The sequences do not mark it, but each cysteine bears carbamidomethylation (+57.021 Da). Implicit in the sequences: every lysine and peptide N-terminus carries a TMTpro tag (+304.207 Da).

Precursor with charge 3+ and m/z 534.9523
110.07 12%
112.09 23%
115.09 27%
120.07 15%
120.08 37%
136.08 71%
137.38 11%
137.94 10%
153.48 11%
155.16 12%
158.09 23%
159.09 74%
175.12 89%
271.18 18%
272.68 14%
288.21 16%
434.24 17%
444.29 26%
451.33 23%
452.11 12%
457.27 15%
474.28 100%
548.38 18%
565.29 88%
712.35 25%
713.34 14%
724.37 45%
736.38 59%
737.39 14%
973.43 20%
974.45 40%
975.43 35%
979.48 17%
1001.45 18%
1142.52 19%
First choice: RYQDFDWLR
Estimated confidence: almost certain
Not ruled out: none in contention
Calculated monoisotopic mass: 1601.8275 Da; Precursor error: +4.7 ppm; Share of listed intensity explained: 62%; Cleavages seen: 6 of 8; From protein: Sorting nexin-30 (Snx30, Q8CE50)
Peak assignments: [(175.12, "y1 +R"), (288.21, "y2 +L"), (474.28, "y3 +W"), (736.38, "y5 +FD"), (979.48, "y7 +QD"), (1142.52, "y8 +Y"), (434.24, "b4++"), (565.29, "b6++ +FD"), (158.09, "y1-NH3"), (271.18, "y2-NH3"), (457.27, "y3-NH3"), (112.09, "imm. R-NH3"), (120.08, "imm. F"), (136.08, "imm. Y"), (159.09, "imm. W")]

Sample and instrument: Species sampled: Mus musculus. Conditions of this sample: material: medial prefrontal cortex. The protease used was trypsin. Spectra from Orbitrap Fusion Lumos.